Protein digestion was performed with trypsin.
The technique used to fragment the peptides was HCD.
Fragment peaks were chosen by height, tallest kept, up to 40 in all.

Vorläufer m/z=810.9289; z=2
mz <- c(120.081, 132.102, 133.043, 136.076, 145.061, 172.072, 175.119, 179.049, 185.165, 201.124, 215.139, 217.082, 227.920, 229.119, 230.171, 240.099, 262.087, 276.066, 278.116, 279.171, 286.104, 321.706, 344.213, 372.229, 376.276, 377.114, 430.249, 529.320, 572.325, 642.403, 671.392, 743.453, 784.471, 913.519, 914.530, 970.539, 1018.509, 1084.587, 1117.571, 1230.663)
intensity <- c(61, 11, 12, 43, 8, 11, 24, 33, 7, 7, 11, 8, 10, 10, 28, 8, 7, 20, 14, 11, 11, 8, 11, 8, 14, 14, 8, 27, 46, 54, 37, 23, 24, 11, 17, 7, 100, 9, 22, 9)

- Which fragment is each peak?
  m/z 179.049: y1 +C[+57.0215]
m/z 278.116: y2 +V
m/z 430.249: b2 +[+229.1629]-AE
m/z 529.320: b3 +V
m/z 642.403: b4 +I
m/z 743.453: b5 +T
m/z 1018.509: b7 +C[+57.0215]D
m/z 1117.571: b8 +V
m/z 1230.663: b9 +L
m/z 377.114: TC[+57.0215]D internal
m/z 133.043: immonium C(cam)
m/z 230.171: tag ion

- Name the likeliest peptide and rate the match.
  [+229.1629]-AEVITC[+57.0215]DVLLVC[+57.0215] 99%

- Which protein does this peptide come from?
  Dihydrolipoyl dehydrogenase, mitochondrial (DLD, P09622), residues 301 to 312.

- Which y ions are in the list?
  y1 and y2.